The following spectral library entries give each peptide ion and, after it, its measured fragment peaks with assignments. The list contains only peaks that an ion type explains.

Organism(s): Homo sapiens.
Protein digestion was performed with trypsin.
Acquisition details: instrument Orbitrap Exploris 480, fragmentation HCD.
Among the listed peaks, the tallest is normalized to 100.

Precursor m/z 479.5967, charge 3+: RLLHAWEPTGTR
(159.092,53) [W immonium]
(175.119,36) [y1]
(260.671,49) [b4^2]
(266.149,19) [y5^2]
(296.191,15) [b5^2]
(383.276,28) [b3]
(389.229,16) [b6^2]
(434.236,19) [y4]
(453.748,13) [b7^2]
(492.339,9) [a4]
(514.262,9) [y5-NH3]
(520.339,29) [b4]
(531.288,100) [y5]
(563.374,14) [a5]
(591.372,37) [b5]
(642.321,9) [y6-H2O]
(660.331,28) [y6]
(846.411,23) [y7]
Confidence: 99%